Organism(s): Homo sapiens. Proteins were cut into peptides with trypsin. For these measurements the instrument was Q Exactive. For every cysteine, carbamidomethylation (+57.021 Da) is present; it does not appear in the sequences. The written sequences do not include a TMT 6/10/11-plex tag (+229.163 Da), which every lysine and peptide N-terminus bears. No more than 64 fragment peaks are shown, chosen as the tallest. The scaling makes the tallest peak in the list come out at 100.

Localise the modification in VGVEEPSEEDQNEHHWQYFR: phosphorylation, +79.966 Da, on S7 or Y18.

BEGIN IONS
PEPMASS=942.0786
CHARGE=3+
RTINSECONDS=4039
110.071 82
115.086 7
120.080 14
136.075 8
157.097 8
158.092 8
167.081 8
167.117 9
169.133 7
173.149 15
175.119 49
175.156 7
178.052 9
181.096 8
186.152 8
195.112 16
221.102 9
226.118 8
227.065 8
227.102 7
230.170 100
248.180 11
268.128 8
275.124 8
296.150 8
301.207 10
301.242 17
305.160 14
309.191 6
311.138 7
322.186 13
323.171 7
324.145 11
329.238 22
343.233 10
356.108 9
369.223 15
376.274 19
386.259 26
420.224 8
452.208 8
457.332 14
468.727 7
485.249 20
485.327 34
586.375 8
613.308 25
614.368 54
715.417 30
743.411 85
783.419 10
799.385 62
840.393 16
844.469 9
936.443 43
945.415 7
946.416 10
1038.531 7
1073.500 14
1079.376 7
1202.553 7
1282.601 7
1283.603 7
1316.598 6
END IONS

For y4 at 613.308, y5 at 799.385 and y6 at 936.443, S7 gives a match and placement on Y18 gives none. S7 carries the modification: VGVEEPS(ph)EEDQNEHHWQYFR.

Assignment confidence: 99%
Fragment assignments: y1 (175.119), y2 (322.186), y3 (485.249), y4 (613.308), y5 (799.385), y6 (936.443), y6^2+ (468.727), y7 (1073.500), y8 (1202.553), y9 (1316.598), b1 (329.238), b2 (386.259), b3 (485.327), b4 (614.368), b5 (743.411), y1-NH3 (158.092), y2-NH3 (305.160), b8-H3PO4 (1038.531), b10-H3PO4 (1282.601), a1 (301.242), a3 (457.332), a4 (586.375), a5 (715.417), int. GV (157.097), int. EP (227.102), int. HH (275.124), int. HW-CO (296.150), int. YF (311.138), int. HW (324.145), imm(H) (110.071), imm(F) (120.080), imm(Y) (136.075), whole tag (230.170), b10-H3PO4 M+1 (1283.603)